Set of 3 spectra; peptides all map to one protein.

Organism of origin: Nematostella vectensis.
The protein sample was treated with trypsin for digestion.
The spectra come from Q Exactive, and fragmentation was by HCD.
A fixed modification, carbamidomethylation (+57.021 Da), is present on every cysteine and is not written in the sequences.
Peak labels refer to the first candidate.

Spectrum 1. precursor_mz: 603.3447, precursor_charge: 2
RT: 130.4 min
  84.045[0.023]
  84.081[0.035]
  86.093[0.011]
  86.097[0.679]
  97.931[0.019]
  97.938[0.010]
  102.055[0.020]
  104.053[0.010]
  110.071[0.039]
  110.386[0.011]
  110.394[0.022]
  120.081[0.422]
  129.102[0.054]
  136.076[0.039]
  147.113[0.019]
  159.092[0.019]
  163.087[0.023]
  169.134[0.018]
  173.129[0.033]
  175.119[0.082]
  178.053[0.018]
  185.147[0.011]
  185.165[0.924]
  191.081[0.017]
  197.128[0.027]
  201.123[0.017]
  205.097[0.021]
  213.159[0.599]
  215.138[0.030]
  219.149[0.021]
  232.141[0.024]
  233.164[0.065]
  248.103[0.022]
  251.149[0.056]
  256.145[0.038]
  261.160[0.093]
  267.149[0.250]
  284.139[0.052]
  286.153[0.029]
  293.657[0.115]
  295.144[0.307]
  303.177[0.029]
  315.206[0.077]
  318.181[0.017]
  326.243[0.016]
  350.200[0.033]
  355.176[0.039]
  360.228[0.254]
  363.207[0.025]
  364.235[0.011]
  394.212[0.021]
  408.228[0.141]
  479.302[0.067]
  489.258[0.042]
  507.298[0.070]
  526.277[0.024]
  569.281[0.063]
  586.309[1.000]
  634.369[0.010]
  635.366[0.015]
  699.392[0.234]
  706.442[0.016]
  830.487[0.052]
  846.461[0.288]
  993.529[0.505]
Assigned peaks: y5 586.309 | a2 185.165 | imm L/I 86.097 | b2 213.159 | y8 993.529 | imm F 120.081 | int. FF 295.144 | y7 846.461 | b3 360.228 | int. FF-CO 267.149 | y6 699.392 | int. IFF 408.228 | y5 2+ 293.657 | int. IF 261.160 | y1 175.119 | b4 507.298 | a4 479.302 | int. IF-CO 233.164 | y5-NH3 569.281 | int. PW 284.139 | y4 489.258 | int. PWA 355.176 | int. PW-CO 256.145 | y6 2+ 350.200 | y3 303.177 | y3-NH3 286.153 | y2 232.141 | imm W 159.092
ID: VIFFLPWAGR - 99%

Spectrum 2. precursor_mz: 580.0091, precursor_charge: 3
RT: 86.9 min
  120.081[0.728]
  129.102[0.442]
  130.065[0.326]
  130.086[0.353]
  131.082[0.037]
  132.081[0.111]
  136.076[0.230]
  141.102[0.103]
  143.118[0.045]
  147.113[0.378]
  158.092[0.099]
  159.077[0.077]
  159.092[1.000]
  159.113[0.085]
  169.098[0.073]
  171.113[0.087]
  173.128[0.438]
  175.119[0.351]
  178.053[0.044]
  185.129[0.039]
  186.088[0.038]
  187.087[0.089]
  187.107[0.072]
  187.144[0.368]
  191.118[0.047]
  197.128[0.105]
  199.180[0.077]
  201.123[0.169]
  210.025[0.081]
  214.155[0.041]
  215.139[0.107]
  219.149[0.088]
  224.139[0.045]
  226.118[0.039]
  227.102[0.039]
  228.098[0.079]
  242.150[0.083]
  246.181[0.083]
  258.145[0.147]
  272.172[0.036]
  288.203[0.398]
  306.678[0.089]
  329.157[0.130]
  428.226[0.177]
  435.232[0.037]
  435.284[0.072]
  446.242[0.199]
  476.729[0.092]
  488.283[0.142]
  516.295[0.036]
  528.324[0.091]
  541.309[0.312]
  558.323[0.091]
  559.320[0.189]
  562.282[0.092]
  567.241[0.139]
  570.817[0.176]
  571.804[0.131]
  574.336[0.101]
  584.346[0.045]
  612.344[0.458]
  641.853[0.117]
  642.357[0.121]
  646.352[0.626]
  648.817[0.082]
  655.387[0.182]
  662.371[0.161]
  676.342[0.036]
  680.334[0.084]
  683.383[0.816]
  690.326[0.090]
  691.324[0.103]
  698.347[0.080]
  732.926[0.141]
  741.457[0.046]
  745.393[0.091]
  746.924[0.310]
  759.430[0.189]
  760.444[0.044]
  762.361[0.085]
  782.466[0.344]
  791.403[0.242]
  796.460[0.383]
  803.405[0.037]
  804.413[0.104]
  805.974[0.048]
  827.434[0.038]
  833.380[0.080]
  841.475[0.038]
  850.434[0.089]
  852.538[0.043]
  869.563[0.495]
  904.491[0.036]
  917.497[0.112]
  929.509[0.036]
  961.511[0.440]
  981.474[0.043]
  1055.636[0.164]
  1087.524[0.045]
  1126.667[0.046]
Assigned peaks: imm W 159.092 | b7 683.383 | y8 869.563 | b6 612.344 | y1-H2O 129.102 | b15 2+ 796.460 | y1 147.113 | y1-NH3 130.086 | b5 541.309 | b14 2+ 746.924 | a7 655.387 | b4 428.226 | y9 1055.636 | int. SGI 258.145 | b3 329.157 | b12 2+ M+1 642.357 | b12 2+ 641.853 | parent-NH3 3+ 574.336 | y9 2+ 528.324 | b6 2+ 306.678 | y2 246.181 | y8 2+ 435.284 | y10 1126.667 | y8-NH3 852.538 | b8 2+ 435.232
ID: RGDVLAAWSGIRPLVK - 99%

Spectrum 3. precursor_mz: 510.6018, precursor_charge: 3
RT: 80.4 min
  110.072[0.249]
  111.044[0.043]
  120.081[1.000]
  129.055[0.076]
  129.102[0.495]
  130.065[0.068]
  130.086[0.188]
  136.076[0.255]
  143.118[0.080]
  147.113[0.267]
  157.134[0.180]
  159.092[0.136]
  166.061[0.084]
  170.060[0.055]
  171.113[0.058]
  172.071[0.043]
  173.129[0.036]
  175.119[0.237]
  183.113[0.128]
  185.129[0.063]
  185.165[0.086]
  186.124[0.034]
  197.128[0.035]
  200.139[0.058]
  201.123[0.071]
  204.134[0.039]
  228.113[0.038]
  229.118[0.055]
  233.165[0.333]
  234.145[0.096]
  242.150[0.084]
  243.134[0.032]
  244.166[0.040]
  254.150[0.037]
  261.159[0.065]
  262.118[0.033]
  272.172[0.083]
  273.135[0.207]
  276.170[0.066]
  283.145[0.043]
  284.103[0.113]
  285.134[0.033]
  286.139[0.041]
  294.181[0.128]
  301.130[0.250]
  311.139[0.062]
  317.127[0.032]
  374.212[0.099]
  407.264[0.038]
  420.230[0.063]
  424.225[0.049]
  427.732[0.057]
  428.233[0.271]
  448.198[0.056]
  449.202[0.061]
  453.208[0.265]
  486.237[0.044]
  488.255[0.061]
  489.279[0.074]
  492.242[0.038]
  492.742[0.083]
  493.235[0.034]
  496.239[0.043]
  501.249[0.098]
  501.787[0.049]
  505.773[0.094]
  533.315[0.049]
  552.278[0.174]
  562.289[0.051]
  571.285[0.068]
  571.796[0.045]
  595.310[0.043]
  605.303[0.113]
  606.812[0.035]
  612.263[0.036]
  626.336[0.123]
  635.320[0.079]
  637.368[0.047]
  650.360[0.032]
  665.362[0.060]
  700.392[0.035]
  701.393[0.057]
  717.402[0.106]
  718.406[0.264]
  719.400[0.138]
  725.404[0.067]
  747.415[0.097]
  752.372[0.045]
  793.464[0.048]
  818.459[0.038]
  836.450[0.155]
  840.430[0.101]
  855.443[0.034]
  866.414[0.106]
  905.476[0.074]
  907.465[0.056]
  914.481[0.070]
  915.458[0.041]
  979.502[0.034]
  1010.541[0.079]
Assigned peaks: imm F 120.081 | a2 233.165 | int. DVHT 453.208 | imm H 110.072 | y1 175.119 | y5 626.336 | y7 840.430 | y9 2+ 505.773 | int. LGA 242.150 | y12 2+ 635.320 | y9 1010.541 | y4 489.279 | y10 2+ 571.285 | y6 725.404 | b2 261.159 | y10-H2O 2+ 562.289 | b11 2+ 571.796 | int. GLD 286.139 | y11 2+ 606.812 | int. GAMG 317.127
ID: FLGAMGLDVHTNVR - 99%

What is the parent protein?
Glycerol-3-phosphate dehydrogenase (NEMVEDRAFT_v1g246617, A7SPN7).

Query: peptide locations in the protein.
VIFFLPWAGR (297-306), RGDVLAAWSGIRPLVK (348-363), FLGAMGLDVHTNVR (556-569).

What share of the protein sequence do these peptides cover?
covered=40; length=680 residues; coverage=6%